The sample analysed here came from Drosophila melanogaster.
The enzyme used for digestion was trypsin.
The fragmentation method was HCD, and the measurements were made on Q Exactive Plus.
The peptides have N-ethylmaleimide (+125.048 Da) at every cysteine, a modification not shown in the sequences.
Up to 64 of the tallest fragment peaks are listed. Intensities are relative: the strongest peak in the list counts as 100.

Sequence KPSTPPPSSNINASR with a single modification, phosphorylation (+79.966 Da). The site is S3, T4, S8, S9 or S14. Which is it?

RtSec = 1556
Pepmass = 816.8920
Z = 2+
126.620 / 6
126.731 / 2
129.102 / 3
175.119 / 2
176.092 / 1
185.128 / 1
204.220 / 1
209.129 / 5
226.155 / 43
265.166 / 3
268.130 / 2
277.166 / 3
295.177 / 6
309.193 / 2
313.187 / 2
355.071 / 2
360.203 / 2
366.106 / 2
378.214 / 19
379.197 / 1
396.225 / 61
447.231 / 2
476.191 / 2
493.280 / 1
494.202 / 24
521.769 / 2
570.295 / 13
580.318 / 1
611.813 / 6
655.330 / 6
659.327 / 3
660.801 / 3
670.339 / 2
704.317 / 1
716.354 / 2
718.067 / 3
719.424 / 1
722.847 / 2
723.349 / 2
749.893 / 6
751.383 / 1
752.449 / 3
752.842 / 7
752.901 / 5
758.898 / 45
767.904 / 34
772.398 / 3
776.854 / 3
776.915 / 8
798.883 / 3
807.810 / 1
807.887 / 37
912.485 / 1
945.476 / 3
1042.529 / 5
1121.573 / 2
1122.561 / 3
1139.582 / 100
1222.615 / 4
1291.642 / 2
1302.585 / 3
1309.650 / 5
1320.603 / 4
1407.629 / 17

T4 carries the modification: KPST(+79.97)PPPSSNINASR. The signal assigned to b3 at 313.187, y12(2+) at 660.801 and y12 at 1320.603 is compatible with T4 and not with S3. Fits T4, not S8: b4 at 494.202, y11(2+) at 570.295 and y11 at 1139.582. b4 at 494.202, y11(2+) at 570.295 and y11 at 1139.582 will fit T4 but will not fit S9.

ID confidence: very high, 99%
Annotation: y1 = 175.119 | y4 = 447.231 | y9 = 945.476 | y10 = 1042.529 | y10(2+) = 521.769 | y11 = 1139.582 | y11(2+) = 570.295 | y12 = 1320.603 | y12(2+) = 660.801 | y13 = 1407.629 | y13(2+) = 704.317 | y14(2+) = 752.842 | b2 = 226.155 | b3 = 313.187 | b4 = 494.202 | y11-H2O = 1121.573 | y11-NH3 = 1122.561 | y12-H3PO4 = 1222.615 | y12-H2O = 1302.585 | y12-H3PO4(2+) = 611.813 | y13-H3PO4 = 1309.650 | y13-H3PO4(2+) = 655.330 | b2-NH3 = 209.129 | b3-H2O = 295.177 | b4-H3PO4 = 396.225 | b4-H2O = 476.191 | b5-H3PO4 = 493.280 | parent-H3PO4(2+) = 767.904 | parent-H2O(2+) = 807.887 | int(PST(+79.97)) = 366.106 | int(PPPS) = 379.197